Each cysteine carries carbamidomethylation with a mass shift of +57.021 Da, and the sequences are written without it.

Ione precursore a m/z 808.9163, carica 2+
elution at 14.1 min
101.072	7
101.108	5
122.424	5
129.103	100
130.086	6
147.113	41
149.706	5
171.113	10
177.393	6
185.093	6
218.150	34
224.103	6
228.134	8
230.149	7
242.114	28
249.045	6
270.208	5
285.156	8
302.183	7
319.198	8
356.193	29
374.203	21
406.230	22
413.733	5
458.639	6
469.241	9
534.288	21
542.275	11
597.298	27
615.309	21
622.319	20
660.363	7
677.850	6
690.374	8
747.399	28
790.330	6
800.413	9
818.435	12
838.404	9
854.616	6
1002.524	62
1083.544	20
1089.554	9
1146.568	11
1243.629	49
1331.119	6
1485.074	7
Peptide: KTGSPGSPSAGGVQSTAK (99%)
Formula: C66H113N21O26 | Theoretical neutral mass: 1615.8166 Da | Precursor error: +0.9 ppm | Bonds covered: 13 of 17 | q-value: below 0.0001 | Protein: Cytoplasmic dynein 1 light intermediate chain 2 (Dync1li2, Q6PDL0) | Taxon: Mus musculus | Measured neutral mass: 1615.818 Da | Residues the ladder does not order: K1-T2, G3-S4, P8-S9, G12-V13
Peak identities:
m/z 101.072: immonium Q
m/z 101.108: a1
m/z 129.103: y1-H2O
m/z 130.086: y1-NH3
m/z 147.113: y1
m/z 185.093: internal-SP
m/z 218.150: y2
m/z 224.103: internal-GSP-H2O
m/z 228.134: internal-VQ
m/z 230.149: b2
m/z 242.114: internal-GSP
m/z 285.156: internal-GVQ
m/z 319.198: y3
m/z 356.193: b4-H2O
m/z 374.203: b4
m/z 406.230: y4
m/z 469.241: internal-PSAGGV
m/z 534.288: y5
m/z 542.275: b13(2+)
m/z 597.298: b7-H2O
m/z 615.309: b7
m/z 622.319: y14(2+)
m/z 690.374: y7
m/z 747.399: y8
m/z 818.435: y9
m/z 1002.524: y11
m/z 1083.544: b13
m/z 1089.554: y12
m/z 1146.568: y13
m/z 1243.629: y14

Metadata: Species: Mus musculus. Sample details: fraction: SAX fraction pH 11. The proteins were cleaved with trypsin. Ion dissociation was performed by HCD.